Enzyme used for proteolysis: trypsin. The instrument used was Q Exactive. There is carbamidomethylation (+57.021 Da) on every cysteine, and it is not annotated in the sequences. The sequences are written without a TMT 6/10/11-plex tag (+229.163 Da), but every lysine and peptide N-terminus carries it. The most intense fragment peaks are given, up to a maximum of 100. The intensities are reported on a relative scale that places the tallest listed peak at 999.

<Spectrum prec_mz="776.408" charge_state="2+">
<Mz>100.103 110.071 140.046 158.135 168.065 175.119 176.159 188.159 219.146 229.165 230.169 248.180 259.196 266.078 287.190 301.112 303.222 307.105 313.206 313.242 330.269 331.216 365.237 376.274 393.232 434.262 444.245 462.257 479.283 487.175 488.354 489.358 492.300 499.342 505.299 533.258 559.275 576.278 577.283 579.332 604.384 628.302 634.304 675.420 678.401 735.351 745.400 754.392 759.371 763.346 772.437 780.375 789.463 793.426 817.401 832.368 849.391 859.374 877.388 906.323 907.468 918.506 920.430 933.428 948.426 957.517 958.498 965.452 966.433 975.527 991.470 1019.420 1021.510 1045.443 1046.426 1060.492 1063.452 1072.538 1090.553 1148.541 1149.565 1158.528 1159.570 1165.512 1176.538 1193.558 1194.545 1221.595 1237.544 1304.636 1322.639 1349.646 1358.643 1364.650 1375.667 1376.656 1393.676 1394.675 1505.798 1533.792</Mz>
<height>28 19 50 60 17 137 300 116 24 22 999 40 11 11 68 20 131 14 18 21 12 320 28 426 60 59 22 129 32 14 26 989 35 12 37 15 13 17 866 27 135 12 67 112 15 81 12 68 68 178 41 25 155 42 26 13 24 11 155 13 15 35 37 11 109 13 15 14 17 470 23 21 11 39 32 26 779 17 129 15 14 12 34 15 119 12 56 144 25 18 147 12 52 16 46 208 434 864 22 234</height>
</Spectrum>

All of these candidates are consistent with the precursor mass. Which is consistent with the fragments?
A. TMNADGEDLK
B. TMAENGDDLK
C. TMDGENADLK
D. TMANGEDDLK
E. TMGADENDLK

TMDGENADLK, option C. Matched b and y ions per candidate: 10 for A, 10 for B, 18 for C, 10 for D and 10 for E.

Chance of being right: 0.99
Annotated peaks:
230.169  cleaved tag
301.112  internal GEN
303.222  a1+
331.216  b1+
376.274  y1+
434.262  a2+
444.245  b2-H2O+
462.257  b2+
489.358  y2+
559.275  b3-H2O+
577.283  b3+
604.384  y3+
634.304  b4+
675.420  y4+
735.351  a5+
763.346  b5+
772.437  y5-NH3+
789.463  y5+
849.391  a6+
859.374  b6-H2O+
877.388  b6+
918.506  y6+
920.430  a7+
948.426  b7+
957.517  y7-H2O+
958.498  y7-NH3+
975.527  y7+
1045.443  b8-H2O+
1046.426  b8-NH3+
1063.452  b8+
1072.538  y8-H2O+
1090.553  y8+
1148.541  a9+
1158.528  b9-H2O+
1176.538  b9+
1221.595  y9+